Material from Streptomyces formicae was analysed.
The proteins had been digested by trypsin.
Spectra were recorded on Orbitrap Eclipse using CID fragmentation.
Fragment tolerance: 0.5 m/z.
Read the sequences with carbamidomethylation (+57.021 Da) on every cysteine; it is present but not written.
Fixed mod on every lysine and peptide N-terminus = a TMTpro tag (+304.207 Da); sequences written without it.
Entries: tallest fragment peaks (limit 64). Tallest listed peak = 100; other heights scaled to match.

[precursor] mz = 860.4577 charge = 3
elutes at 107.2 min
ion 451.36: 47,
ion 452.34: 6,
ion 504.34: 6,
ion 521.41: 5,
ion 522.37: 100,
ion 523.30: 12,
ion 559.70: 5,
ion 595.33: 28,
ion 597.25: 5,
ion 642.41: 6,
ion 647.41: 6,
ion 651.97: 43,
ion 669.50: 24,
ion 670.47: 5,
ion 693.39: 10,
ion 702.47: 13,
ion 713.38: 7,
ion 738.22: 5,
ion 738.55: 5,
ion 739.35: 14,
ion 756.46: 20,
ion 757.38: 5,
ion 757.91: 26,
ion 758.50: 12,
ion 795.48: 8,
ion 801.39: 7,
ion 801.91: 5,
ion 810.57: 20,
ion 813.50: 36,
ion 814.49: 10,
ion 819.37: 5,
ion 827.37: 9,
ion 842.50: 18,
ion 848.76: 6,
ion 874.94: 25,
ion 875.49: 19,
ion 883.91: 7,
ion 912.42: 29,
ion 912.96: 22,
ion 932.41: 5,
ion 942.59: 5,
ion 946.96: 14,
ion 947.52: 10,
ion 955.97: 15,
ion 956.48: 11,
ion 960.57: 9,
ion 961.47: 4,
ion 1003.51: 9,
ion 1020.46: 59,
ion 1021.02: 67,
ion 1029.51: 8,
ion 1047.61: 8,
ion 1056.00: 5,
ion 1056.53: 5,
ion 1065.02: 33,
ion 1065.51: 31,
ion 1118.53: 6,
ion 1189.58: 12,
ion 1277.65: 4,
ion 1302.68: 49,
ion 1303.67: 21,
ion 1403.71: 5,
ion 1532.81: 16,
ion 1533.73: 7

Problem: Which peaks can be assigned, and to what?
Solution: 451.36 -> y1 | 522.37 -> y2 | 669.50 -> y3 | 756.46 -> y4 | 813.50 -> y5 | 960.57 -> y6 | 1047.61 -> y7 | 1277.65 -> y9 | 647.41 -> b4 | 819.37 -> b6 | 932.41 -> b7 | 1003.51 -> b8 | 1118.53 -> b9 | 1189.58 -> b10 | 595.33 -> b10^2 | 1302.68 -> b11 | 651.97 -> b11^2 | 1403.71 -> b12 | 702.47 -> b12^2 | 1532.81 -> b13 | 810.57 -> b14^2 | 883.91 -> b15^2 | 912.42 -> b16^2 | 955.97 -> b17^2 | 1065.02 -> b19^2 | 504.34 -> y2-H2O | 738.55 -> y4-H2O | 739.35 -> y4-NH3 | 795.48 -> y5-H2O | 942.59 -> y6-H2O | 693.39 -> b12-H2O^2 | 757.91 -> b13-H2O^2 | 874.94 -> b15-H2O^2 | 946.96 -> b17-H2O^2 | 1020.46 -> b18-H2O^2 | 1056.00 -> b19-H2O^2 | 452.34 -> y1 isotope | 523.30 -> y2 isotope | 670.47 -> y3 isotope | 757.38 -> y4 isotope | 814.49 -> y5 isotope | 961.47 -> y6 isotope | 1303.67 -> b11 isotope | 1533.73 -> b13 isotope

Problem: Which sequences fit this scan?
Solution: ADGVGDLADAITESFGSFAK
Reliability: 0.99
Competing matches: none found

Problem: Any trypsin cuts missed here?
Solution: None.

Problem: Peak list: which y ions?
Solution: y1, y2, y3, y4, y5, y6, y7 and y9.

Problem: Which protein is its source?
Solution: Superoxide dismutase (KY5_2762, A0A291Q7L3), residues 97 to 116.

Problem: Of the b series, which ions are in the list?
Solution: b4, b6, b7, b8, b9, b10, b11, b12, b13, b14, b15, b16, b17 and b19.